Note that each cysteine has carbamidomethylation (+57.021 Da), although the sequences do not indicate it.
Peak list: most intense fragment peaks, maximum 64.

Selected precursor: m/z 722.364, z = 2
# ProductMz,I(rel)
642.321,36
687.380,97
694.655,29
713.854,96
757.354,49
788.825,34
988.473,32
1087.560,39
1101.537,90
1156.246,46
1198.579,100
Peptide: RADLADDLQAEAR (confidence 90%)
Modified residues: none; Calculated monoisotopic mass: 1442.7114 Da; Matched intensity: 77%; Bonds covered: 5 of 12; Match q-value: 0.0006; From protein: Protein ACTIVITY OF BC1 COMPLEX KINASE 3, chloroplastic (ABC1K3, Q9MA15); Precursor neutral mass: 1442.713 Da
Fragment matches:
mz,ion
642.321,b6
687.380,y6
713.854,prec-NH3++
757.354,b7
988.473,y9
1101.537,y10
1198.579,b11

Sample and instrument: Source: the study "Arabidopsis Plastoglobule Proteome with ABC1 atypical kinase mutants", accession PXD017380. Biological source: Arabidopsis thaliana. The sample: strain: Col-0; time: 2.5 weeks growth; medium: soil, 16 hour photoperiod. Cleavage enzyme: trypsin. The instrument used was Q Exactive.